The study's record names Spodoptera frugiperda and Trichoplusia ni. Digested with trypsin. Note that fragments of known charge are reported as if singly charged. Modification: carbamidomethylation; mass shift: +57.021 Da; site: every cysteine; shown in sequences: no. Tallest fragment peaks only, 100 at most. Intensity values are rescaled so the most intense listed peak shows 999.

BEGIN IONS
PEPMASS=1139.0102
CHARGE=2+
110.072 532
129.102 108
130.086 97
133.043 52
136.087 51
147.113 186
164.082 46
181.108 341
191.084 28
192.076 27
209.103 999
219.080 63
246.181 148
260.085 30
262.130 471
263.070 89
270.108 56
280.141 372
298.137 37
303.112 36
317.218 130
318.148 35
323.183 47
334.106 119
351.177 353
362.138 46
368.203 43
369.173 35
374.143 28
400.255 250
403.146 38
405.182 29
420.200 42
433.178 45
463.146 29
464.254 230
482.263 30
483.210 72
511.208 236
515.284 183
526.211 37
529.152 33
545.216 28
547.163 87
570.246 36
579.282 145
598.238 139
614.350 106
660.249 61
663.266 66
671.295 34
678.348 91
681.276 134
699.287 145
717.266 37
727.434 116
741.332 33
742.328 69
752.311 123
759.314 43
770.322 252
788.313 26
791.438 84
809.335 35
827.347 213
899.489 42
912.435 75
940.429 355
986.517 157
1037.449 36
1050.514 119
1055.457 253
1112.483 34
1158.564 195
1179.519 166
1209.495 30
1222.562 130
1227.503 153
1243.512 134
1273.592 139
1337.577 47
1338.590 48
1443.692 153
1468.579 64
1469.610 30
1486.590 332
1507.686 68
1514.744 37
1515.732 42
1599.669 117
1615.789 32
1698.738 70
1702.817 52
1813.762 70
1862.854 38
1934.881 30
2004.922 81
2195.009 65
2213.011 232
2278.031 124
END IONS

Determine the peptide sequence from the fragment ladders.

For the precursor at m/z 1139.0102 in charge state 2+, the neutral mass is 2276.006 Da.

Starting from water plus a proton (19.018), the y series reads from the C-terminus:
y1 147.113: +128.095 = K
y2 246.181: +99.068 = V
y3 317.218: +71.037 = A
y4 464.254: +147.036 = M(+15.99)
y5 579.282: +115.028 = D
y6 678.348: +99.066 = V
y7 791.438: +113.090 = L/I
y 1050.514: +259.076 = a stretch of undetermined residues
y 1222.562: +172.048 = possibly D + G
y 1337.577: +115.015 = D
y 1507.686: +170.109 = possibly A + V, or G + L/I
Last y ion to whole peptide (MH+): 769.33 = a stretch of undetermined residues

In the b series, reading runs from the N-terminus and begins at a proton (1.007):
b2 209.103: +208.096 = possibly A + H
b3 280.141: +71.038 = A
b4 351.177: +71.036 = A
b5 511.208: +160.031 = C(+57.02)
b6 598.238: +87.030 = S
b7 699.287: +101.049 = T
b8 770.322: +71.035 = A
b9 827.347: +57.025 = G
b10 940.429: +113.082 = L/I
b11 1055.457: +115.028 = D
b12 1112.483: +57.026 = G
b13 1227.503: +115.020 = D
b 1486.590: +259.087 = possibly C(+57.02) + V, or M + Q
b 1599.669: +113.079 = L/I
b 1698.738: +99.069 = V
b 1813.762: +115.024 = D

The steps fix <208.096>AACSTAGLDGD<259.087>LVDM(ox)AVK, where a mass stands for residues that they leave open. Leu and Ile weigh the same, so both are written L.

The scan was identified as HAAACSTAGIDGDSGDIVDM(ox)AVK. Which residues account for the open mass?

- HA: calculated 208.096, observed 208.096
- SGD: calculated 259.080, observed 259.087
The peptide's calculated mass is 2276.005 Da.

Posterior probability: 99%
Labelled peaks: {"imm(H)": 110.072, "y1-H2O": 129.102, "y1-NH3": 130.086, "imm(C(cam))": 133.043, "y1": 147.113, "a2": 181.108, "int(M(ox)A-CO)": 191.084, "b2": 209.103, "int(M(ox)A)": 219.080, "y2": 246.181, "int(GDS)": 260.085, "b3-H2O": 262.130, "int(DM(ox))": 263.070, "b3": 280.141, "int(AAC)": 303.112, "y3": 317.218, "int(M(ox)AV)": 318.148, "a4": 323.183, "int(DM(ox)A)": 334.106, "b4": 351.177, "int(VDM(ox))": 362.138, "y4-CH4SO": 400.255, "int(VDM(ox)A)": 433.178, "y4": 464.254, "a5": 483.210, "b5": 511.208, "y5-CH4SO": 515.284, "a6": 570.246, "y5": 579.282, "b6": 598.238, "y6-CH4SO": 614.350, "a7": 671.295, "y6": 678.348, "b7-H2O": 681.276, "b7": 699.287, "y7-CH4SO": 727.434, "a8": 742.328, "b8-H2O": 752.311, "b8": 770.322, "y7": 791.438, "b9-H2O": 809.335, "b9": 827.347, "y9-CH4SO": 899.489, "a10": 912.435, "b10": 940.429, "y10-CH4SO": 986.517, "b11-H2O": 1037.449, "y10": 1050.514, "b11": 1055.457, "b12": 1112.483, "y12-CH4SO": 1158.564, "b13-H2O": 1209.495, "y12": 1222.562, "b13": 1227.503, "y13-CH4SO": 1273.592, "y13": 1337.577, "y13 isotope": 1338.590, "y15-CH4SO": 1443.692, "b16-H2O": 1468.579, "b16": 1486.590, "y15": 1507.686, "b17": 1599.669, "y17-CH4SO": 1615.789, "b18": 1698.738, "y18-CH4SO": 1702.817, "b19": 1813.762, "y19-CH4SO": 1862.854, "y21-CH4SO": 2004.922}